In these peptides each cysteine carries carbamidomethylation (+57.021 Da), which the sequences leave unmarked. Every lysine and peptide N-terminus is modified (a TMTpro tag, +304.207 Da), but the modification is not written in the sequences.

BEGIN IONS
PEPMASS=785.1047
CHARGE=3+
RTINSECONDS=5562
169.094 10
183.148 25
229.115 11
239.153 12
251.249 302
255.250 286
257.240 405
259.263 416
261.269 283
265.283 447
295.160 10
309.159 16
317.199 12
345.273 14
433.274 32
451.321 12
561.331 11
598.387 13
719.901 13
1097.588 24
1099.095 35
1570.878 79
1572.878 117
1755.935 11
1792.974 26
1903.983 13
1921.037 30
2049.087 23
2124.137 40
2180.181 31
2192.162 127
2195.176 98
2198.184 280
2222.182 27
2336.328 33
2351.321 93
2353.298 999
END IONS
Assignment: QAGPASVPLRSEEEFK (0.90)
Chemical formula: C92[13C]14H171N23[15N]4O32; Matched intensity: 26%; Bonds covered: 5 of 15
Fragment assignments:
b1	433.274
y1	451.321
b3	561.331
y2	598.387
y9^2	719.901
b14	1755.935
y13	1792.974
y15-17	1903.983
y15	1921.037
prec	2353.298

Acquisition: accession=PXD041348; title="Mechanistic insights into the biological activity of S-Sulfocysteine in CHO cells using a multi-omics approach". Sampled organism(s): Cricetulus griseus. Recorded for this sample: run type: fraction series; strain: CHO-K1 GS; material: cells; extract: tryptic peptides, high pH reversed-phase fraction; fraction: fraction 2. Proteins were digested with trypsin. The mass spectrometer used for acquisition was timsTOF Pro.